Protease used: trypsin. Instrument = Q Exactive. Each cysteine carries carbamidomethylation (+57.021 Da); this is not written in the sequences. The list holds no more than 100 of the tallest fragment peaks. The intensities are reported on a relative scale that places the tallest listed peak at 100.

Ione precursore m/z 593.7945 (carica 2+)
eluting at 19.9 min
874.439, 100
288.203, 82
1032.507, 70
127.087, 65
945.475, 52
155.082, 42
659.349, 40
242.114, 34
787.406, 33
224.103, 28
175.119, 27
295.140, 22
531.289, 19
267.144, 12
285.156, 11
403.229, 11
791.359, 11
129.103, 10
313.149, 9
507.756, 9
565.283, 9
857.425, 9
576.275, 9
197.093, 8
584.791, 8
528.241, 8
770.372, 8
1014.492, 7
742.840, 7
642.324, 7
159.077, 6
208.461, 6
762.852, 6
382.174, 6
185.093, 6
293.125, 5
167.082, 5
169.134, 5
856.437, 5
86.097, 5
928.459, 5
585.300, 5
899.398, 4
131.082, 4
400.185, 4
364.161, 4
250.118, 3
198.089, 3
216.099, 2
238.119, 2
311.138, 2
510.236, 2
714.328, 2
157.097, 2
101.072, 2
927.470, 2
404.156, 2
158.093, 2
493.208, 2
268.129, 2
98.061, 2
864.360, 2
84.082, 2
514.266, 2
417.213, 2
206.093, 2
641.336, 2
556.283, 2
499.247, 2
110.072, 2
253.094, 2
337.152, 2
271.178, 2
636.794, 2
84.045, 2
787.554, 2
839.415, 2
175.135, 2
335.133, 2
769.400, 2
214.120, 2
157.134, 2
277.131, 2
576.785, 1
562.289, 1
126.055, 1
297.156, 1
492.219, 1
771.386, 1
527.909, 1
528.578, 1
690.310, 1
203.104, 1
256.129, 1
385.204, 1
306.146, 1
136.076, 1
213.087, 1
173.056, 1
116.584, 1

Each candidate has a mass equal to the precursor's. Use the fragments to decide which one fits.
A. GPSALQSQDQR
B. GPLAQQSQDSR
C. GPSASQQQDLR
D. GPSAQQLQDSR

C, which is GPSASQQQDLR. A count of matched b and y ions gives 9 for A, 4 for B, 15 for C and 8 for D.

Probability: 99%
Fragment matches:
| m/z | ion |
|---|---|
| 874.44 | y7+ |
| 288.20 | y2+ |
| 1032.51 | y9+ |
| 127.09 | a2+ |
| 945.48 | y8+ |
| 155.08 | b2+ |
| 659.35 | y5+ |
| 242.11 | b3+ |
| 787.41 | y6+ |
| 224.10 | b3-H2O+ |
| 175.12 | y1+ |
| 295.14 | b4-H2O+ |
| 531.29 | y4+ |
| 285.16 | a4+ |
| 403.23 | y3+ |
| 313.15 | b4+ |
| 507.76 | y9-H2O++ |
| 565.28 | y10++ |
| 584.79 | precursor-H2O++ |
| 528.24 | b6+ |
| 1014.49 | y9-H2O+ |
| 642.32 | y5-NH3+ |
| 159.08 | int(SA) |
| 382.17 | b5-H2O+ |
| 185.09 | int(PS) |
| 167.08 | int(PS-H2O) |
| 86.10 | imm(L/I) |
| 131.08 | int(SA-CO) |
| 400.19 | b5+ |
| 198.09 | int(SQ-H2O) |
| 216.10 | int(SQ) |
| 238.12 | int(PSA-H2O) |
| 510.24 | b6-H2O+ |
| 157.10 | int(PS-CO) |
| 101.07 | imm(Q) |
| 927.47 | y8-H2O+ |
| 158.09 | y1-NH3+ |
| 514.27 | y4-NH3+ |
| 641.34 | y5-H2O+ |
| 556.28 | y10-H2O++ |
| 271.18 | y2-NH3+ |
| 84.05 | imm(Q-NH3) |
| 769.40 | y6-H2O+ |
| 214.12 | a3+ |
| 256.13 | int(PSA) |
| 385.20 | y6-H2O++ |